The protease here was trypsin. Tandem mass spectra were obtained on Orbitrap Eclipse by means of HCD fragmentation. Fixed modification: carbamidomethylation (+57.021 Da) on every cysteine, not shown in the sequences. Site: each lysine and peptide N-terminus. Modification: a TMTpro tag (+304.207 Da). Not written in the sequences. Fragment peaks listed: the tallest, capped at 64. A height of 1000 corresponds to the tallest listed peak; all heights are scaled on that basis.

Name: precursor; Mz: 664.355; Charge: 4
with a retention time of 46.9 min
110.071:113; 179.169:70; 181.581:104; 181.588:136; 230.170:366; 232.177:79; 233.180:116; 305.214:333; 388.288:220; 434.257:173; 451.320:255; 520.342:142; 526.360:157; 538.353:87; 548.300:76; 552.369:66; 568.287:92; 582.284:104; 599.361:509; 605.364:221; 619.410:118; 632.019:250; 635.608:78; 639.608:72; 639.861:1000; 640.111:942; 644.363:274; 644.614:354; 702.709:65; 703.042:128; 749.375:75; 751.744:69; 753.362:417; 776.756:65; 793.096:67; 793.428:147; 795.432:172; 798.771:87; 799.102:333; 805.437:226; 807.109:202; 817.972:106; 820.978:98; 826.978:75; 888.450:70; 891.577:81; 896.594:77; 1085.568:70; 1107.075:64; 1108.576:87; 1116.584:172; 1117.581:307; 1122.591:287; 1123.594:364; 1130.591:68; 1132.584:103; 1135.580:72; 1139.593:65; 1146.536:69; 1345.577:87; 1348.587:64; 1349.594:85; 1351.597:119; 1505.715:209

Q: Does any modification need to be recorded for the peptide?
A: Yes, the peptide is modified: phosphorylation on S13.

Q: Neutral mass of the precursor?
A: Computed: 2653.391 Da. Method: (m/z − 1.00728) × 4.

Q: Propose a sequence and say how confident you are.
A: ENSNREEINDKVS[+79.9663]K
Certainty: 0.99

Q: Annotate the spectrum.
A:
precursor-H3PO4⁴⁺ 639.861
precursor-H3PO4⁴⁺ 13C 640.111
b10²⁺ 753.362
whole tag 305.214
y1 451.320
b10 1505.715
b1 434.257
y4-H3PO4²⁺ 526.360
y2-H3PO4 520.342
y12³⁺ 703.042
y3-H3PO4 619.410
b7²⁺ 582.284
b2 548.300
b4 749.375
b5-NH3 888.450
b7-NH3 1146.536